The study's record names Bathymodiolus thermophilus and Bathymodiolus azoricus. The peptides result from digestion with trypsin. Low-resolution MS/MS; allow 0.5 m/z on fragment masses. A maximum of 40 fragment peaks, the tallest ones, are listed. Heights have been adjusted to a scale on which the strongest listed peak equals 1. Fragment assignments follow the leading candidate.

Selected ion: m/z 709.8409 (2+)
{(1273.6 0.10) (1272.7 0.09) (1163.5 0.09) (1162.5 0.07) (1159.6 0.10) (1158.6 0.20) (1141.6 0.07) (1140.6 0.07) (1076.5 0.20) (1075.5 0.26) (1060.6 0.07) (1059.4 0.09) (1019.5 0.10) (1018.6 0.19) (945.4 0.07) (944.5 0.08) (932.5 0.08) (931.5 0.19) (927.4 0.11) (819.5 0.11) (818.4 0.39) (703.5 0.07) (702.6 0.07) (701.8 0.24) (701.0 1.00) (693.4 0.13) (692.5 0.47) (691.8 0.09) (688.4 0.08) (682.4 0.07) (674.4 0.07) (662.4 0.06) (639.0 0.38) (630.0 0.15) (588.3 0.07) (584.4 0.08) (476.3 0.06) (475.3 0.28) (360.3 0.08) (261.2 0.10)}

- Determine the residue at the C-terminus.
  Lysine, K.

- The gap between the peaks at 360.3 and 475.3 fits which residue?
  The gap is 115.0, which matches aspartate (D), residue mass 115.0.

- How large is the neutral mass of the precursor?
  Subtract 1.00728 from the m/z and multiply the result by 2: 1417.667 Da.

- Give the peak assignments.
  {"261.2": "y2", "360.3": "y3", "475.3": "y4", "476.3": "y4 13C", "584.4": "b7-NH3", "588.3": "y5", "630.0": "y12-H2O 2+", "639.0": "y12 2+", "674.4": "y13 2+", "688.4": "a8", "701.0": "prec-H2O 2+", "818.4": "y7", "819.5": "y7 13C", "927.4": "b10-NH3", "931.5": "y8", "932.5": "y8 13C", "944.5": "b10", "1018.6": "y9", "1019.5": "y9 13C", "1059.4": "b11", "1060.6": "b11 13C", "1075.5": "y10", "1076.5": "y10 13C", "1140.6": "b12-H2O", "1141.6": "b12-NH3", "1158.6": "b12", "1159.6": "b12 13C", "1162.5": "y11", "1272.7": "b13"}

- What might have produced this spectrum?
  1) AANSGSLDDIDVNK: secure

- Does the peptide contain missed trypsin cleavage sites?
  No, none.

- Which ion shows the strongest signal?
  The ion at m/z 701.0 is prec-H2O 2+, corresponding to the whole peptide after loss of water.

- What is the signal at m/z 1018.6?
  What appears at m/z 1018.6 is y9, namely the last 9 residues (SLDDIDVNK), charge 1+.